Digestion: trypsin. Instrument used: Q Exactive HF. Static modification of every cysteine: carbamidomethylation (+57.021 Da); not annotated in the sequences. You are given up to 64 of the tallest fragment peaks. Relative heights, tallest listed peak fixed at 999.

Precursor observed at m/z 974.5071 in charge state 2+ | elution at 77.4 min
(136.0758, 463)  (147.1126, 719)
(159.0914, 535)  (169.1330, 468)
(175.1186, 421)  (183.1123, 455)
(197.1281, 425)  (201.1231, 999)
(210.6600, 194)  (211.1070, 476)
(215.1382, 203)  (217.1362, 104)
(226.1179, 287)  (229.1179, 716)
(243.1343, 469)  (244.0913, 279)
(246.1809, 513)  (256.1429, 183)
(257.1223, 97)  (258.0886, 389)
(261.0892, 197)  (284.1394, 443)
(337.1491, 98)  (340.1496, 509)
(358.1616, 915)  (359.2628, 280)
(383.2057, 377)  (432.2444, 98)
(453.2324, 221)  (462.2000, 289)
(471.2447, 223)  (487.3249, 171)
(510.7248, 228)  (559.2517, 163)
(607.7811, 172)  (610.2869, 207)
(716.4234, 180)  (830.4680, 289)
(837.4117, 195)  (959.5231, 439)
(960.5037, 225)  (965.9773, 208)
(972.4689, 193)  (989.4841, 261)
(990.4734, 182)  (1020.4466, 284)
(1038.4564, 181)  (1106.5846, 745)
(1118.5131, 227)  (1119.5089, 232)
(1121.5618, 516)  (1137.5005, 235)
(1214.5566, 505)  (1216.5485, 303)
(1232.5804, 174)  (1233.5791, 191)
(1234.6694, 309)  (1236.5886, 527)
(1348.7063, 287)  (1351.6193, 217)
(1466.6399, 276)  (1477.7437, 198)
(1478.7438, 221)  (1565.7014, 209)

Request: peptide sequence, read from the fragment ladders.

The 2+ precursor at m/z 974.5071 corresponds to a neutral mass of 1947.000 Da.

y ions, from the C-terminus, starting at water plus a proton (19.018):
y1 147.1126: +128.0948 = K
y2 246.1809: +99.0683 = V
y3 359.2628: +113.0819 = L/I
y4 487.3249: +128.0621 = Q
y? 716.4234: +229.0985 = possibly Q + T (order not shown)
y? 830.4680: +114.0446 = N
y? 959.5231: +129.0551 = E
y? 1106.5846: +147.0615 = F
y? 1234.6694: +128.0848 = K
y? 1348.7063: +114.0369 = N
y? 1477.7437: +129.0374 = E
MH+ - last y ion: 470.26 = a gap that this step does not resolve

b series (read from the N-terminus; start 1.007, a proton):
b2 229.1179: +228.1106 = possibly D + L/I, or E + V, or M + P (order not shown)
b3 358.1616: +129.0437 = E
b4 471.2447: +113.0831 = L/I
b? 989.4841: +518.2394 = a gap that this step does not resolve
b? 1232.5804: +243.0963 = possibly D + Q, or E + N, or G + W (order not shown)

Sequence with mass gaps: [gap 228.1106]ELENKFEN[gap 229.0985]QLVK. Any L could be I.

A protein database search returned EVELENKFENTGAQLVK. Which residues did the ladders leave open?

228.1106 Da is EV, whose residues add up to 228.111.
229.0985 Da is TGA, whose residues add up to 229.106.
Peptide mass: 1946.995 Da (calculated).

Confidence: almost certain, 99%
Assigned peaks:
147.1126  y1
201.1231  a2
211.1070  b2-H2O
215.1382  internal EL-CO
229.1179  b2
243.1343  internal EL
244.0913  internal EN
246.1809  y2
257.1223  internal GAQ
340.1496  b3-H2O
358.1616  b3
359.2628  y3
453.2324  b4-H2O
471.2447  b4
487.3249  y4
607.7811  b10-H2O(2+)
716.4234  y7
830.4680  y8
959.5231  y9
965.9773  parent-NH3(2+)
972.4689  b8-NH3
989.4841  b8
1106.5846  y10
1214.5566  b10-H2O
1232.5804  b10
1233.5791  b10 M+1
1234.6694  y11
1348.7063  y12
1477.7437  y13
1478.7438  y13 M+1